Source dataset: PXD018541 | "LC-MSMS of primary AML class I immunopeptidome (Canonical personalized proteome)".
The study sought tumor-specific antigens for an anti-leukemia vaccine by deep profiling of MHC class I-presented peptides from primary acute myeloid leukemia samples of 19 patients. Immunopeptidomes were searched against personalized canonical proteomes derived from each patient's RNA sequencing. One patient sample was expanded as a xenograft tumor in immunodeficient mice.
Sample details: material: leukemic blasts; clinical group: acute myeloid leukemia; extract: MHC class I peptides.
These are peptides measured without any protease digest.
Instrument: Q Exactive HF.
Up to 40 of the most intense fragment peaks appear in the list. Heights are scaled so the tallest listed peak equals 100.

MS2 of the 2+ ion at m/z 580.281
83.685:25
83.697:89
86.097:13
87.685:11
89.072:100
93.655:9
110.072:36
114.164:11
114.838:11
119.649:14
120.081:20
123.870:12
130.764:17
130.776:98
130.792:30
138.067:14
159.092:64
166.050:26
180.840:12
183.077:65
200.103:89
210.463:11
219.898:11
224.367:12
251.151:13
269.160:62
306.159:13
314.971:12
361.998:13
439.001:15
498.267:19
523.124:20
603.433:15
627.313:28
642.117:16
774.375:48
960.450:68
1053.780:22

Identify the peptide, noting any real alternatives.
{"AQWFETQHI": "confident, 99%"}

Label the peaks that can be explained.
86.097 is Imm-L/I; 110.072 is Imm-H; 120.081 is Imm-F; 159.092 is Imm-W; 183.077 is b2-NH3; 200.103 is b2; 251.151 is y2-H2O; 269.160 is y2; 498.267 is y4; 627.313 is y5; 774.375 is y6; 960.450 is y7

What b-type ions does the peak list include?
b2.

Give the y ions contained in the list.
y2, y4, y5, y6 and y7.

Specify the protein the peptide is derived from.
Non-secretory ribonuclease (RNASE2, P10153), residues 35 to 43.

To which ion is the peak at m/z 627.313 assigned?
You are looking at y5 at m/z 627.313, which corresponds to the last 5 residues (ETQHI), charge 1+.